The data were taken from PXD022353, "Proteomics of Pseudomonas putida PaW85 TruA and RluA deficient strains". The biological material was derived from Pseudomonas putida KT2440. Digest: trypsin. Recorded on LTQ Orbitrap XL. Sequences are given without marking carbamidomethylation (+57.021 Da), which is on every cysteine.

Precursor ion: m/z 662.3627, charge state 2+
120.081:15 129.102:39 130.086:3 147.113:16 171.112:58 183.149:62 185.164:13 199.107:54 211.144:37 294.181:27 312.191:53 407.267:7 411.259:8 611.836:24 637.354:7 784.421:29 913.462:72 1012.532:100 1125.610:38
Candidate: TPIVEFTELFK (secure)
Mods: none
Monoisotopic mass: 1322.7122 Da
Error: -1.0 ppm
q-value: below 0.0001
Species: Pseudomonas putida
Peaks accounted for: 120.081: immonium F, 129.102: y1-H2O, 130.086: y1-NH3, 147.113: y1, 171.112: a2, 183.149: int. PI-CO, 199.107: b2, 211.144: int. PI, 294.181: y2, 312.191: b3, 407.267: y3, 411.259: b4, 611.836: y10 2+, 637.354: y5, 784.421: y6, 913.462: y7, 1012.532: y8, 1125.610: y9